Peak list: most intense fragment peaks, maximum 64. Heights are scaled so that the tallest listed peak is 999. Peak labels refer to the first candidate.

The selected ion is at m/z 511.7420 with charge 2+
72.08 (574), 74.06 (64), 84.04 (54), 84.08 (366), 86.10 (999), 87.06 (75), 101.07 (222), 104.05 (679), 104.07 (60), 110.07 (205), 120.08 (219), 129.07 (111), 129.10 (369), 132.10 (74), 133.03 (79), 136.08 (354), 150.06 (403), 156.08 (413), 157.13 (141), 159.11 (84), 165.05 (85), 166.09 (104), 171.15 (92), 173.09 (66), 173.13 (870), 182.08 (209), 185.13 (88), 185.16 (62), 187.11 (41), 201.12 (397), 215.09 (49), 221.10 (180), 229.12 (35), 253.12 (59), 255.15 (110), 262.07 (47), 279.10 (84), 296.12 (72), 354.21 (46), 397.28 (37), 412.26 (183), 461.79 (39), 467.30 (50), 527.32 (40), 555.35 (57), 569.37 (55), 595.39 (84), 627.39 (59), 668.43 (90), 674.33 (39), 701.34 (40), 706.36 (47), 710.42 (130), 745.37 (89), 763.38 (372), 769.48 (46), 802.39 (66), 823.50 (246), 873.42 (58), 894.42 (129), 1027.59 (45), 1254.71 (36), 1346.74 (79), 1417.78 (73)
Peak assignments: y1 +M 150.06; y2 +A 221.10; y6 706.36; y7 +G 763.38; y8 +M 894.42; b2 +GA 129.07; b7 701.34; b8 +T 802.39; b9 +A 873.42; y7-H2O 745.37; a2 101.07; imm(T) 74.06; imm(L/I) 86.10; imm(M) 104.05
Top candidate: GAMGDRLTAM (0.99)
Theoretical neutral mass: 1021.4685 Da; Precursor error: +0.9 ppm; Matched intensity: 33%; Source protein: ATP-dependent RNA helicase DDX42 (DDX42, Q86XP3); Position in protein: 690-699; Taxon: Homo sapiens; Order not fixed by the main ion series: G1-A2, D5-L7
Another precursor seems to contribute: TVIDKLVVH (2+, m/z 512.31): y1 156.08; b2 201.12; y2 255.15; y3 354.21; y4 467.30; y5 595.39; y6 710.42; b7 769.48; y7 823.50

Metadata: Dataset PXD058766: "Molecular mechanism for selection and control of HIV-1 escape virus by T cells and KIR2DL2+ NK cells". The study covers Homo sapiens and Human immunodeficiency virus 1. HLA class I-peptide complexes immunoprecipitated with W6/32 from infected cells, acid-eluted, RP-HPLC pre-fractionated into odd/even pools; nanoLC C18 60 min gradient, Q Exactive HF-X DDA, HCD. Recorded for this sample: strain: CD4.221-C*12:02; material: B lymphoblastoid cells; treatment: HIV-1 NL4-3 PolV472A infection; genotype: virus Pol V472A mutant; time: 3 days post infection; extract: HLA class I peptides (W6/32 immunoprecipitation); fraction: odd fraction pool. No protease was added before measurement.